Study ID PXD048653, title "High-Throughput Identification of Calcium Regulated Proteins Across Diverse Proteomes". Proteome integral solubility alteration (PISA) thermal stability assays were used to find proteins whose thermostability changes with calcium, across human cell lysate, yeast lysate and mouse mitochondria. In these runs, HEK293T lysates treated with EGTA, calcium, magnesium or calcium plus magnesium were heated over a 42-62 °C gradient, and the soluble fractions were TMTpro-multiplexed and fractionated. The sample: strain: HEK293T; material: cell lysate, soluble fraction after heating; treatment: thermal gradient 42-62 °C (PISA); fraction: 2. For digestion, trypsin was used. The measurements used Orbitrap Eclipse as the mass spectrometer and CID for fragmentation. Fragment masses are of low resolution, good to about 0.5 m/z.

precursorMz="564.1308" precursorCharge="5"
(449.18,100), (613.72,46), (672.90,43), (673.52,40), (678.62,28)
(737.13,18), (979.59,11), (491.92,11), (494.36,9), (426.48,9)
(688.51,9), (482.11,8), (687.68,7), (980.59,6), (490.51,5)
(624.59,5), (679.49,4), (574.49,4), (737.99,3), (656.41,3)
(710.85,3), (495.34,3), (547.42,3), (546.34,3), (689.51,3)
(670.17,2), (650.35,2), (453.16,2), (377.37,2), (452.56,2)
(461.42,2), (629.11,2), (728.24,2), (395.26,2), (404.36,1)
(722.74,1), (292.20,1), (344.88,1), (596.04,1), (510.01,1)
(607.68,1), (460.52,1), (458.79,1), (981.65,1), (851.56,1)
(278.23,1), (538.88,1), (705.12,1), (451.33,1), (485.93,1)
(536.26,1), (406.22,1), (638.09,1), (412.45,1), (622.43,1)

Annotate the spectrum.
y9++ at 624.59; y10++ at 672.90; y10+++ at 449.18; y11+++ at 482.11; y15+++ at 613.72; y16+++ at 656.41; b3 at 574.49; b4 at 688.51; b5++ at 426.48; b6 at 979.59; b10++ at 687.68; b11++ at 737.13; b10-H2O++ at 678.62; a3 at 546.34; b4 isotope at 689.51; b6 isotope at 980.59

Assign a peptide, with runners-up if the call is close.
(tmtpro)-VGINYQPPTVVPGGDLAK(tmtpro)VQR
Chance of being right: 99%

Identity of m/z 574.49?
m/z 574.49 is b3: the first 3 residues (VGI), charge 1+.